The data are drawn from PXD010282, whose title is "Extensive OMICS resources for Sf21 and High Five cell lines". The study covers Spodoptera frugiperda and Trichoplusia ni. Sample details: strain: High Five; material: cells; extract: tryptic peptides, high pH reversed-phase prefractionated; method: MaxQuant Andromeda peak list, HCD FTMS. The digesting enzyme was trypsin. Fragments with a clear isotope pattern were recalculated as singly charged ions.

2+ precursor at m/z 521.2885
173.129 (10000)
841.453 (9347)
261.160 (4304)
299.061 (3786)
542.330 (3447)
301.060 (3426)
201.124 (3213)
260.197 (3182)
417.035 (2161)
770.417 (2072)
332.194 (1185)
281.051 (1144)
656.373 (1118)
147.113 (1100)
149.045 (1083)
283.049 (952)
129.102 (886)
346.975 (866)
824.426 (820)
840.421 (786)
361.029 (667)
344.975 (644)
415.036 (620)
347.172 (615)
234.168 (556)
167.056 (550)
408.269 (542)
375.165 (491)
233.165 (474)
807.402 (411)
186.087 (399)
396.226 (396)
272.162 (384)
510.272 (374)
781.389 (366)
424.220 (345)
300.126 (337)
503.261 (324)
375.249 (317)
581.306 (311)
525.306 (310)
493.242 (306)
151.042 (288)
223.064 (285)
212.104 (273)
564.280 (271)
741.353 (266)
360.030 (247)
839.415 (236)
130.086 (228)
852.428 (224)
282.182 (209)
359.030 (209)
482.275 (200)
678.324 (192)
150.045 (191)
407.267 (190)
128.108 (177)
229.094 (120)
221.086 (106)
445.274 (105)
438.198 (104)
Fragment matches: 147.113: y1 | 261.160: y2 | 332.194: y3 | 445.274: y4 | 542.330: y5 | 656.373: y6 | 770.417: y7 | 841.453: y8 | 201.124: b2 | 272.162: b3 | 129.102: y1-H2O | 130.086: y1-NH3 | 525.306: y5-NH3 | 824.426: y8-NH3 | 173.129: a2 | 186.087: internal AN | 212.104: internal NP | 229.094: internal NN | 282.182: internal PLA | 396.226: internal NPLA
Potential peptides:
1. SIANNPLANK (0.99)
Molecular formula: C44H76N14O15 | Monoisotopic mass: 1040.5615 Da | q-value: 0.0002 | Observed mass: 1040.562 Da